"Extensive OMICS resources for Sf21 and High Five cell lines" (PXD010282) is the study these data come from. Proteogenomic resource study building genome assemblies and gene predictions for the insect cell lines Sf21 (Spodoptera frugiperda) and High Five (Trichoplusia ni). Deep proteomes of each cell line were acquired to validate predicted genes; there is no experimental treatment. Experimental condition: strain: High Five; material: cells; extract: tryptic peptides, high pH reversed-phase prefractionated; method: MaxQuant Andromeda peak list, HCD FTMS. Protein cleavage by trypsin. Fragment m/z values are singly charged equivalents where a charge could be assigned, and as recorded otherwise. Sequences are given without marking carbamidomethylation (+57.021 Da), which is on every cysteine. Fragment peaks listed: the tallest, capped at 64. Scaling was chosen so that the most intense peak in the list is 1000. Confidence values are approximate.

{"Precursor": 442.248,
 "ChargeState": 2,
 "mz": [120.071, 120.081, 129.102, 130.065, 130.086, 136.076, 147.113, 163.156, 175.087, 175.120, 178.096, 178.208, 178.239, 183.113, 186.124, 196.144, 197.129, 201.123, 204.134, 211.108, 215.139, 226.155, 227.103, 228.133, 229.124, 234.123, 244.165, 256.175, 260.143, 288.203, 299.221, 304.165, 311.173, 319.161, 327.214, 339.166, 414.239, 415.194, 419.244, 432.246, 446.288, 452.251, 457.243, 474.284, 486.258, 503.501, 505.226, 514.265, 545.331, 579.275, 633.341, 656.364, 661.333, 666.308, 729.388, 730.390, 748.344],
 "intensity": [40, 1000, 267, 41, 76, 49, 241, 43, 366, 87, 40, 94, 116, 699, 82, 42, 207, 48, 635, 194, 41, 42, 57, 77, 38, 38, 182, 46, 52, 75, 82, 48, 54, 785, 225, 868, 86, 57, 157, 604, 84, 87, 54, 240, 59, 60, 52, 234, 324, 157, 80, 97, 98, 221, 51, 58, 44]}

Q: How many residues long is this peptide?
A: Length: 8 residues.

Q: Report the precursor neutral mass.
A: It comes to 882.481 Da, via (m/z − 1.00728) × 2.

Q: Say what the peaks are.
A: 147.113: y1+, 204.134: y2+, 319.161: y3+, 432.246: y4+, 545.331: y5+, 211.108: b2+, 339.166: b3+, 452.251: b4+, 129.102: y1-H2O+, 130.086: y1-NH3+, 186.124: y2-H2O+, 414.239: y4-H2O+, 656.364: y6-NH3+, 183.113: a2+, 311.173: a3+, 228.133: int(VQ)

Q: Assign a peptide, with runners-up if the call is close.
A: (pyro)-QVQIIDGK (near certain)

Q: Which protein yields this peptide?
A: Muscle-specific protein 300 kDa isoform X1 (LOC118265080, A0A9R0F4L3, Spodoptera frugiperda), residues 12562 to 12569; number of other genes with the same peptide: 2.

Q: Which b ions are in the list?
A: b2, b3 and b4.

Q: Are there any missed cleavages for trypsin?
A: Missed sites: 0.

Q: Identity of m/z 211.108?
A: At m/z 211.108 the ion is b2+, which denotes the first 2 residues (QV), charge 1+.